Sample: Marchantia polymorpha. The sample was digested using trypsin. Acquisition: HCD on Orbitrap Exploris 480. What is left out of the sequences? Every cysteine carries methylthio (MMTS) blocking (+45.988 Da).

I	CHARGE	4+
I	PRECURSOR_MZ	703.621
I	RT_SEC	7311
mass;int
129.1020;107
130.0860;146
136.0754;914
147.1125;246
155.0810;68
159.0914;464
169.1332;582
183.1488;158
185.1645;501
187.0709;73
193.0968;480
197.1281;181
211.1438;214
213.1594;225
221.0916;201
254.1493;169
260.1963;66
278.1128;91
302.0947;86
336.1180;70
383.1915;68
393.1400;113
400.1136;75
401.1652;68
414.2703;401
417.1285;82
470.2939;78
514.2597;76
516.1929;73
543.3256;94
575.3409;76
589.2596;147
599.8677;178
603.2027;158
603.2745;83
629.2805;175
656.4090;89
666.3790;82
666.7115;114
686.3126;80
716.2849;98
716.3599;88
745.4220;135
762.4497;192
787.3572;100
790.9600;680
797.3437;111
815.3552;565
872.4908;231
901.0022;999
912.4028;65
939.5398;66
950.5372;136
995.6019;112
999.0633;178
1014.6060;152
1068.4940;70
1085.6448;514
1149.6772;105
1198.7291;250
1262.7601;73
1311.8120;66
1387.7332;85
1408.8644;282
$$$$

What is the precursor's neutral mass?
M = (m/z − 1.00728) × 4 = 2810.455 Da.

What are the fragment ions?
147.1125 is y1 +K | 260.1963 is y2 +I | 414.2703 is y4 +PG | 745.4220 is y7 +PSF | 1014.6060 is y9 +IR | 1085.6448 is y10 +A | 543.3256 is y10(2+) | 1198.7291 is y11 +I | 599.8677 is y11(2+) | 1311.8120 is y12 +L | 656.4090 is y12(2+) | 1408.8644 is y13 +P | 470.2939 is y13(3+) | 762.4497 is y14(2+) +D | 790.9600 is y15(2+) +G | 872.4908 is y16(2+) +Y | 901.0022 is y17(2+) +G | 950.5372 is y18(2+) +V | 999.0633 is y19(2+) +P | 666.3790 is y19(3+) | 213.1594 is b2 +VL | 514.2597 is b4 +WD | 686.3126 is b6 +DG | 815.3552 is b7 +E | 912.4028 is b8 +P | 1068.4940 is b10 +VG | 129.1020 is y1-H2O | 130.0860 is y1-NH3 | 797.3437 is b7-H2O | 185.1645 is a2 | 787.3572 is a7 | 155.0810 is int. PG | 169.1332 is int. PV-CO | 183.1488 is int. PL-CO | 187.0709 is int. GE | 193.0968 is int. GY-CO | 197.1281 is int. PV | 211.1438 is int. PL | 221.0916 is int. GY | 254.1493 is int. PVG | 278.1128 is int. GYG | 336.1180 is int. YGD | 383.1915 is int. GEPV | 393.1400 is int. GYGD | 589.2596 is int. PVGYGD | 136.0754 is imm(Y) | 159.0914 is imm(W) | 666.7115 is y19(3+) 13C

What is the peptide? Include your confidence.
VLWDDGEPVGYGDPLIAIRPSFPGIK
Conf.: 0.99
Close rivals: nothing close

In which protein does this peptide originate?
Lipoyl-binding domain-containing protein (AXG93_1335s1120, A0A176W7L6), residues 273 to 298.

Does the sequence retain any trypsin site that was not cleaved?
None present.